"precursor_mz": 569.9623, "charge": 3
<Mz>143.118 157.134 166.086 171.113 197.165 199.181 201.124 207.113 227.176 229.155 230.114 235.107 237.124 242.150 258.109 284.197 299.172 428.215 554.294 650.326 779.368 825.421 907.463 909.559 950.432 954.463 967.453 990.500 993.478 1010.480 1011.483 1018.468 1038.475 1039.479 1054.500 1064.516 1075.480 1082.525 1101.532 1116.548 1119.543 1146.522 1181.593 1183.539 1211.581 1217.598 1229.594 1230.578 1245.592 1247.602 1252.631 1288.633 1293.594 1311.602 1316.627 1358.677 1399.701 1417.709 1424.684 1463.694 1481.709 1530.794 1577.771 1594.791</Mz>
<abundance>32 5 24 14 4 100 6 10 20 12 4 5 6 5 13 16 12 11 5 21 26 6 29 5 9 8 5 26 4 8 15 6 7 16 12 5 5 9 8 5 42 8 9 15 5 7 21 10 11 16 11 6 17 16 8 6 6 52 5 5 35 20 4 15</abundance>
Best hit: LLGIQEM(ox)KERQEAF (almost certain, 99%)
Intensity explained: 69% | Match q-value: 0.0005 | Organism: Caenorhabditis elegans | Observed mass: 1706.865 Da | Peptide ends: one end was not made by the enzyme | Stretches of unproven order: R10-E12
Labelled peaks: 143.118 internal-LG-CO; 166.086 y1; 171.113 internal-LG; 199.181 a2; 227.176 b2; 230.114 internal-QE-CO; 237.124 y2; 242.150 internal-IQ; 258.109 internal-QE; 284.197 b3; 299.172 internal-GIQ; 428.215 internal-GIQE; 650.326 y5; 779.368 y6; 907.463 y7; 990.500 y8-CH4SO; 1054.500 y8; 1119.543 y9-CH4SO; 1183.539 y9; 1247.602 y10-CH4SO; 1293.594 y10-H2O; 1311.602 y10; 1417.709 y12-CH4SO; 1424.684 y11; 1463.694 y12-H2O; 1481.709 y12; 1530.794 y13-CH4SO; 1577.771 y13-NH3; 1594.791 y13

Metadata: Source organism: Caenorhabditis elegans. Experimental condition: strain: syp-4::ha(ie29); gfp::cosa-1(meIs8); genotype: HA-tagged SYP-4, GFP-tagged COSA-1; material: meiotic nuclei from germline; time: young adult (48 hours after L1); medium: peptone-enriched nematode growth medium with E. coli OP50; treatment: bait: anti-HA antibody (SYP-4::HA); extract: anti-HA immunoprecipitation, in-gel digestion. Protease: chymotrypsin.